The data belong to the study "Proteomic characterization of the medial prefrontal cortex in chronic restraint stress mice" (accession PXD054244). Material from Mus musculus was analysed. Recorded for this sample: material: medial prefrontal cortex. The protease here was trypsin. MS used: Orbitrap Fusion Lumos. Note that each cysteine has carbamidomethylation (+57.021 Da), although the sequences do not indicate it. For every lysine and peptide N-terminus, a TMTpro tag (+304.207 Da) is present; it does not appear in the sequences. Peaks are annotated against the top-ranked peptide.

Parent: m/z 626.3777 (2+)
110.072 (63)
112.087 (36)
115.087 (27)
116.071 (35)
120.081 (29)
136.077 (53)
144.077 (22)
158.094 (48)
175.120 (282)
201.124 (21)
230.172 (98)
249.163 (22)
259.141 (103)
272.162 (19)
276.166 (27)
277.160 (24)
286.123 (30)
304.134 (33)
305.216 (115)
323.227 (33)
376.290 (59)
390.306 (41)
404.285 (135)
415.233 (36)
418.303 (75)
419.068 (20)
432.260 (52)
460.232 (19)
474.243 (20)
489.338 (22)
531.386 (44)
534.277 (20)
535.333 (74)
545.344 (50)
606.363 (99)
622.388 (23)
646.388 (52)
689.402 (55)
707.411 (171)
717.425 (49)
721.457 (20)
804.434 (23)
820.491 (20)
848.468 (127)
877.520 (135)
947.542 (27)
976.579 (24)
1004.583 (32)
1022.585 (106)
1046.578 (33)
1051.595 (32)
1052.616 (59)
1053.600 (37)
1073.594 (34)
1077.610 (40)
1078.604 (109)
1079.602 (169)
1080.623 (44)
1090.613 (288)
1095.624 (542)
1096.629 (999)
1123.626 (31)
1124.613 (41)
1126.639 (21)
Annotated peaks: immonium R-17 at 112.087, y1-17 at 158.094, y1 at 175.120, y2-17 at 259.141, internal TIG at 272.162, y2 at 276.166, internal MAT-18 at 286.123, internal MAT at 304.134, cleaved tag at 305.216, a1 at 376.290, b1 at 404.285, y4-17 at 415.233, y4 at 432.260, b2 at 535.333, y5 at 545.344, b3 at 606.363, y6 at 646.388, b4-18 at 689.402, b4 at 707.411, y7 at 717.425, b5 at 820.491, y8 at 848.468, b6 at 877.520, b7 at 976.579, b8 at 1077.610
Interpretation: VMATIGVTR
Estimated confidence: 99%
PTMs: only the fixed ones
Chemical formula: C48[13C]7H99N13[15N]2O15S
Mass error: +5.4 ppm
Intensity explained: 36%
Bond coverage: 8 of 8
Precursor neutral mass: 1250.741 Da
Stretches of unproven order: none